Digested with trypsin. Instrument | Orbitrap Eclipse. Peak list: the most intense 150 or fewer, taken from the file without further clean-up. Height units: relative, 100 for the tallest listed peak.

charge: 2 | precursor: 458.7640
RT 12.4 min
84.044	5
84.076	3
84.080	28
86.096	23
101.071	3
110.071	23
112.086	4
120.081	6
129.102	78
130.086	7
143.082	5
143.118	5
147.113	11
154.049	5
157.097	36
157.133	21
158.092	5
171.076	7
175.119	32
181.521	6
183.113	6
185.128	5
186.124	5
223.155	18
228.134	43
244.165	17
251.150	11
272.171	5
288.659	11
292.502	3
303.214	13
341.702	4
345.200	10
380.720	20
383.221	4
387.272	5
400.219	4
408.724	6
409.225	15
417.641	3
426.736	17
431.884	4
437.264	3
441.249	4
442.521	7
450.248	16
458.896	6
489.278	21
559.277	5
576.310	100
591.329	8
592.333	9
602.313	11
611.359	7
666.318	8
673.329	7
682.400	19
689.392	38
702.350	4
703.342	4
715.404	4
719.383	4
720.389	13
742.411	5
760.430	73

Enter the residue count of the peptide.
Its length is 9 residues.

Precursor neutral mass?
915.513 Da. Working: subtract the proton mass 1.00728 from the m/z, then multiply by 2.

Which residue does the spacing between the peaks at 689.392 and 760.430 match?
Here the gap is 71.038, a match for alanine (A) with its residue mass of 71.037.

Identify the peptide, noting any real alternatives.
GVAISGEKR
Chance of being right: 99%

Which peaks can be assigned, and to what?
175.119 -> y1, 303.214 -> y2, 489.278 -> y4, 576.310 -> y5, 288.659 -> y5^2, 689.392 -> y6, 345.200 -> y6^2, 760.430 -> y7, 380.720 -> y7^2, 157.097 -> b2, 228.134 -> b3, 742.411 -> b8, 158.092 -> y1-NH3, 129.102 -> a2, 450.248 -> parent-NH3^2, 157.133 -> AI-CO internal, 185.128 -> AI internal, 84.044 -> immonium E-H2O, 84.080 -> immonium K-NH3, 86.096 -> immonium L/I, 112.086 -> immonium R-NH3

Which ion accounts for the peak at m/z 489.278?
Peak at m/z 489.278, assigned y4: the last 4 residues (GEKR), charge 1+.

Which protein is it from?
Long-chain fatty acid CoA ligase, putative (TGME49_243800, S8FA45), residues 58 to 66.

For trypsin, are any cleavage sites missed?
Uncut after K8; total 1.